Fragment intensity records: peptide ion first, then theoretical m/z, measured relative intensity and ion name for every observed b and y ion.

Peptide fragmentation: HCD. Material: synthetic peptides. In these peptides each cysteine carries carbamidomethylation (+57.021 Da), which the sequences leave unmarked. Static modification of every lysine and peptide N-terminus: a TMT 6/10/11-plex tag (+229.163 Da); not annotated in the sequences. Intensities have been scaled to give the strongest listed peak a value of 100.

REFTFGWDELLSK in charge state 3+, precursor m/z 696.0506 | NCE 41
m/z: 634.817 Int.: 100.0 b8++
m/z: 463.308 Int.: 90.0 y2
m/z: 576.392 Int.: 58.0 y3
m/z: 376.276 Int.: 35.0 y1
m/z: 699.338 Int.: 33.0 b9++
m/z: 484.264 Int.: 16.0 b6++
m/z: 689.476 Int.: 15.0 y4
m/z: 967.520 Int.: 12.0 b6
m/z: 818.518 Int.: 10.0 y5
m/z: 1268.626 Int.: 10.0 b8
m/z: 577.303 Int.: 7.0 b7++
m/z: 386.271 Int.: 6.0 b1
m/z: 933.545 Int.: 6.0 y6
m/z: 382.219 Int.: 5.0 b4++
m/z: 455.753 Int.: 5.0 b5++
m/z: 515.314 Int.: 4.0 b2
m/z: 755.880 Int.: 4.0 b10++
m/z: 258.161 Int.: 3.0 b2++
m/z: 763.430 Int.: 3.0 b4
m/z: 910.498 Int.: 3.0 b5
m/z: 1397.669 Int.: 3.0 b9
m/z: 193.639 Int.: 1.0 b1++

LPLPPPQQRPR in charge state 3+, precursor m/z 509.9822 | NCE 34
m/z: 553.391 Int.: 100.0 b3
m/z: 488.278 Int.: 70.0 y8++
m/z: 593.346 Int.: 57.0 y10++
m/z: 343.254 Int.: 52.0 b1
m/z: 781.443 Int.: 22.0 y6
m/z: 878.495 Int.: 17.0 y7
m/z: 439.751 Int.: 16.0 y7++
m/z: 975.548 Int.: 8.0 y8
m/z: 175.119 Int.: 7.0 y1
m/z: 272.172 Int.: 7.0 y2
m/z: 440.307 Int.: 6.0 b2
m/z: 391.225 Int.: 5.0 y6++
m/z: 684.390 Int.: 4.0 y5
m/z: 544.820 Int.: 3.0 y9++
m/z: 556.331 Int.: 3.0 y4
m/z: 628.887 Int.: 3.0 b9++
m/z: 677.414 Int.: 3.0 b10++
m/z: 278.669 Int.: 1.0 y4++
m/z: 428.273 Int.: 1.0 y3

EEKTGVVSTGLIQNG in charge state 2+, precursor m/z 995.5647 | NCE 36
m/z: 723.914 Int.: 100.0 b10++
m/z: 780.456 Int.: 54.0 b11++
m/z: 601.363 Int.: 22.0 b7++
m/z: 644.879 Int.: 16.0 b8++
m/z: 695.403 Int.: 13.0 b9++
m/z: 836.998 Int.: 12.0 b12++
m/z: 1102.651 Int.: 10.0 b6
m/z: 845.513 Int.: 9.0 b3
m/z: 1201.719 Int.: 8.0 b7
m/z: 901.027 Int.: 6.0 b13++
m/z: 1446.820 Int.: 6.0 b10
m/z: 1559.905 Int.: 6.0 b11
m/z: 318.141 Int.: 5.0 y3
m/z: 946.561 Int.: 5.0 b4
m/z: 1288.751 Int.: 5.0 b8
m/z: 359.213 Int.: 4.0 b1
m/z: 1003.582 Int.: 4.0 b5
m/z: 190.082 Int.: 2.0 y2
m/z: 488.255 Int.: 2.0 b2

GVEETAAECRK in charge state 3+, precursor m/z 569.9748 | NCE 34
m/z: 346.707 Int.: 100.0 y3++
m/z: 532.790 Int.: 23.0 y7++
m/z: 376.276 Int.: 13.0 y1
m/z: 644.345 Int.: 10.0 b4
m/z: 597.311 Int.: 9.0 y8++
m/z: 1016.510 Int.: 8.0 b8
m/z: 515.303 Int.: 6.0 b3
m/z: 386.260 Int.: 5.0 b2
m/z: 661.832 Int.: 5.0 y9++
m/z: 745.393 Int.: 5.0 b5
m/z: 816.430 Int.: 5.0 b6
m/z: 287.192 Int.: 4.0 b1
m/z: 887.467 Int.: 4.0 b7
m/z: 482.266 Int.: 3.0 y6++
m/z: 666.824 Int.: 3.0 b10++
m/z: 711.366 Int.: 3.0 y10++
m/z: 266.692 Int.: 2.0 y2++
m/z: 446.747 Int.: 2.0 y5++

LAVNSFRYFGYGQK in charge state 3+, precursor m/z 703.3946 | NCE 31
m/z: 883.465 Int.: 100.0 y13++
m/z: 781.441 Int.: 59.0 y5
m/z: 561.356 Int.: 51.0 y3
m/z: 343.254 Int.: 48.0 b1
m/z: 376.276 Int.: 47.0 y1
m/z: 509.306 Int.: 43.0 b7++
m/z: 1091.572 Int.: 28.0 y7
m/z: 414.291 Int.: 27.0 b2
m/z: 714.435 Int.: 27.0 b5
m/z: 928.509 Int.: 26.0 y6
m/z: 798.412 Int.: 25.0 y11++
m/z: 847.946 Int.: 25.0 y12++
m/z: 513.360 Int.: 20.0 b3
m/z: 724.419 Int.: 19.0 y4
m/z: 504.334 Int.: 17.0 y2
m/z: 627.403 Int.: 16.0 b4
m/z: 664.372 Int.: 13.0 b9++
m/z: 861.503 Int.: 12.0 b6
m/z: 590.837 Int.: 10.0 b8++
m/z: 774.414 Int.: 9.0 b11++
m/z: 741.391 Int.: 7.0 y10++
m/z: 464.758 Int.: 6.0 y6++
m/z: 802.925 Int.: 6.0 b12++
m/z: 624.340 Int.: 5.0 y8++

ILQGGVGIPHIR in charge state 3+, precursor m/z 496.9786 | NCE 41
m/z: 522.315 Int.: 100.0 y4
m/z: 698.440 Int.: 74.0 b5
m/z: 456.338 Int.: 47.0 b2
m/z: 343.254 Int.: 43.0 b1
m/z: 692.420 Int.: 36.0 y6
m/z: 854.530 Int.: 30.0 b7
m/z: 175.119 Int.: 24.0 y1
m/z: 425.262 Int.: 21.0 y3
m/z: 261.661 Int.: 20.0 y4++
m/z: 584.397 Int.: 19.0 b3
m/z: 641.418 Int.: 19.0 b4
m/z: 288.203 Int.: 15.0 y2
m/z: 797.508 Int.: 14.0 b6
m/z: 213.135 Int.: 11.0 y3++
m/z: 905.532 Int.: 6.0 y9
m/z: 635.399 Int.: 4.0 y5
m/z: 791.489 Int.: 4.0 y7
m/z: 848.510 Int.: 2.0 y8

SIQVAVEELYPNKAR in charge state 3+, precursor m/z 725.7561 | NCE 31
m/z: 814.510 Int.: 100.0 y5
m/z: 728.450 Int.: 58.3 b5
m/z: 1085.604 Int.: 58.3 b8
m/z: 545.832 Int.: 50.0 y7++
m/z: 610.353 Int.: 41.7 y8++
m/z: 827.519 Int.: 41.7 b6
m/z: 977.573 Int.: 41.7 y6
m/z: 407.758 Int.: 33.3 y5++
m/z: 558.345 Int.: 33.3 b3
m/z: 657.413 Int.: 33.3 b4
m/z: 956.561 Int.: 33.3 b7
m/z: 489.290 Int.: 25.0 y6++
m/z: 759.927 Int.: 25.0 y11++
m/z: 873.491 Int.: 25.0 y13++
m/z: 930.033 Int.: 25.0 y14++
m/z: 1001.075 Int.: 25.0 b14++
m/z: 1198.688 Int.: 25.0 b9
m/z: 175.119 Int.: 16.7 y1
m/z: 317.202 Int.: 16.7 b1
m/z: 430.286 Int.: 16.7 b2
m/z: 724.409 Int.: 16.7 y10++
m/z: 809.462 Int.: 16.7 y12++
m/z: 1090.657 Int.: 16.7 y7
m/z: 1219.700 Int.: 16.7 y8
m/z: 1348.742 Int.: 16.7 y9
m/z: 674.875 Int.: 8.3 y9++
m/z: 965.556 Int.: 8.3 b13++
m/z: 1361.751 Int.: 8.3 b10
m/z: 1447.811 Int.: 8.3 y10
m/z: 1518.848 Int.: 8.3 y11

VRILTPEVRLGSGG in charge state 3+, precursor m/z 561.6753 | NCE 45
m/z: 243.174 Int.: 100.0 b2++
m/z: 519.829 Int.: 83.3 b7++
m/z: 645.368 Int.: 80.6 y7
m/z: 871.463 Int.: 77.8 y9
m/z: 133.061 Int.: 41.7 y2
m/z: 329.239 Int.: 33.3 b1
m/z: 406.781 Int.: 29.2 b5++
m/z: 774.410 Int.: 27.8 y8
m/z: 569.363 Int.: 19.4 b8++
m/z: 220.093 Int.: 18.1 y3
m/z: 356.258 Int.: 11.1 b4++
m/z: 485.340 Int.: 11.1 b2
m/z: 972.511 Int.: 11.1 y10
m/z: 299.716 Int.: 9.7 b3++
m/z: 546.299 Int.: 9.7 y6
m/z: 1038.651 Int.: 9.7 b7
m/z: 1085.595 Int.: 9.7 y11
m/z: 436.235 Int.: 8.3 y9++
m/z: 390.198 Int.: 6.9 y5
m/z: 455.308 Int.: 5.6 b6++
m/z: 1198.679 Int.: 5.6 y12
m/z: 277.114 Int.: 4.2 y4
m/z: 598.424 Int.: 4.2 b3
m/z: 711.508 Int.: 4.2 b4
m/z: 812.556 Int.: 4.2 b5
m/z: 677.894 Int.: 2.8 y13++
m/z: 1137.719 Int.: 1.4 b8

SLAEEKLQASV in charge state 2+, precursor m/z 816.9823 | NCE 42
m/z: 317.202 Int.: 100.0 b1
m/z: 430.286 Int.: 62.0 b2
m/z: 558.837 Int.: 61.0 b6++
m/z: 679.408 Int.: 54.0 b8++
m/z: 630.366 Int.: 53.0 b4
m/z: 501.323 Int.: 50.0 b3
m/z: 759.409 Int.: 48.0 b5
m/z: 615.379 Int.: 37.0 b7++
m/z: 714.927 Int.: 13.0 b9++
m/z: 1203.678 Int.: 11.0 y9
m/z: 758.443 Int.: 10.0 b10++
m/z: 874.556 Int.: 8.0 y6
m/z: 205.118 Int.: 6.0 y2
m/z: 1003.599 Int.: 6.0 y7
m/z: 1132.641 Int.: 5.0 y8
m/z: 1116.667 Int.: 3.0 b6
m/z: 1316.762 Int.: 3.0 y10
m/z: 118.086 Int.: 2.0 y1
m/z: 1229.751 Int.: 2.0 b7
m/z: 404.214 Int.: 1.0 y4